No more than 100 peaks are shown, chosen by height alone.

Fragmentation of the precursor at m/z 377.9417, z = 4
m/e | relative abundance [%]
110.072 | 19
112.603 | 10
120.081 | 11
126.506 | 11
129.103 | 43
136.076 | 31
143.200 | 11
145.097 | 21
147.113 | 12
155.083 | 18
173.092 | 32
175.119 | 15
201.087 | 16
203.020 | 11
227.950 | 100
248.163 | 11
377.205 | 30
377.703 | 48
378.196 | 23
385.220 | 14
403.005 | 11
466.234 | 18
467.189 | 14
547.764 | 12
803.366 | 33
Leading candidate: TAELYKGMTEHTK, 99%
Mods: none
Elemental formula: C65H105N17O22S
Theoretical neutral mass: 1507.7341 Da
Mass error: +2.4 ppm
Matched intensity: 49%
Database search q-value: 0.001
Observed mass: 1507.738 Da
Peaks accounted for:
y1 147.113
y2 248.163
y3 385.220
y7 803.366
y8 2+ 466.234
y9 2+ 547.764
b2 173.092
y1-H2O 129.103
b2-H2O 155.083
a2 145.097
int(AE) 201.087
imm H 110.072
imm Y 136.076

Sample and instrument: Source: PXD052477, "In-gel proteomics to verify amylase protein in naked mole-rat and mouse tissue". Species in the dataset: Mus musculus and Heterocephalus glaber. Sample conditions: extract: in-gel tryptic digest. The enzyme used for digestion was trypsin. Recorded with HCD fragmentation (instrument: Orbitrap Exploris 480).